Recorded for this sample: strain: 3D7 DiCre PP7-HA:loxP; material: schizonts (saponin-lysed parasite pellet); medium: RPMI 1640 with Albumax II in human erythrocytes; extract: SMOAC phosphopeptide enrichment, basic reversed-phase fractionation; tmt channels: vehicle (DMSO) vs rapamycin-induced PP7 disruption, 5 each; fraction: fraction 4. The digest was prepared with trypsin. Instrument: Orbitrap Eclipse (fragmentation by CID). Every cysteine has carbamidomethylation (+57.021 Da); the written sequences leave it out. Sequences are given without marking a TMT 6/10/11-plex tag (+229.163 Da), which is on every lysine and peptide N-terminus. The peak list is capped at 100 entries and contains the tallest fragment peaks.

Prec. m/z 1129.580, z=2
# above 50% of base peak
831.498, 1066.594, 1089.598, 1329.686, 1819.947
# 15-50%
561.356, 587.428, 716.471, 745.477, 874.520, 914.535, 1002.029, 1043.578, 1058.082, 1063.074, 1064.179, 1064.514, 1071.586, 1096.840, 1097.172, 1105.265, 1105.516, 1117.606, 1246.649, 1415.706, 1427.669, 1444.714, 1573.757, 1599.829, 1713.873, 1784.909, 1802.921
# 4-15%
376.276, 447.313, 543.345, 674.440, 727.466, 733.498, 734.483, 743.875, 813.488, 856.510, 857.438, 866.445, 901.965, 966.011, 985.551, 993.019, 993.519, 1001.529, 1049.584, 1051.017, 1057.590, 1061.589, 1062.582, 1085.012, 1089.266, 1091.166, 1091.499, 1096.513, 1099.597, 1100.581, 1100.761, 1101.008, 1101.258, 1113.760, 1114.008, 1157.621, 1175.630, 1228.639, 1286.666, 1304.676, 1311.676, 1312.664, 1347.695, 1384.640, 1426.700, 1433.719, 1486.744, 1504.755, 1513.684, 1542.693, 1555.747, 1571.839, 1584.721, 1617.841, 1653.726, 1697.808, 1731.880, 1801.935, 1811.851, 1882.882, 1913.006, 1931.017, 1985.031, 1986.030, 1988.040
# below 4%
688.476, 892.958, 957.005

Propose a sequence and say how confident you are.
1. KEDT[Phospho]ENEEAINAK: 99%

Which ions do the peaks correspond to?
376.276 -> y1+, 447.313 -> y2+, 543.345 -> y3-H2O+, 561.356 -> y3+, 587.428 -> b1+, 674.440 -> y4+, 688.476 -> a2+, 716.471 -> b2+, 743.875 -> b9-H3PO4++, 745.477 -> y5+, 813.488 -> b3-H2O+, 831.498 -> b3+, 856.510 -> y6-H2O+, 857.438 -> b11-H3PO4++, 874.520 -> y6+, 892.958 -> b12-H3PO4++, 914.535 -> b4-H3PO4+, 985.551 -> y7-H2O+, 1043.578 -> b5-H3PO4+, 1099.597 -> y8-H2O+, 1100.581 -> y8-NH3+, 1117.606 -> y8+, 1157.621 -> b6-H3PO4+, 1228.639 -> y9-H2O+, 1246.649 -> y9+, 1286.666 -> b7-H3PO4+, 1329.686 -> y10-H3PO4+, 1384.640 -> b7+, 1415.706 -> b8-H3PO4+, 1427.669 -> y10+, 1444.714 -> y11-H3PO4+, 1486.744 -> b9-H3PO4+, 1513.684 -> b8+, 1542.693 -> y11+, 1573.757 -> y12-H3PO4+, 1584.721 -> b9+, 1599.829 -> b10-H3PO4+, 1653.726 -> y12-H2O+, 1697.808 -> b10+, 1713.873 -> b11-H3PO4+, 1784.909 -> b12-H3PO4+, 1811.851 -> b11+, 1882.882 -> b12+

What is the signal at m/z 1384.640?
m/z 1384.640 corresponds to b7+, i.e. the first 7 residues (KEDTENE), charge 1+.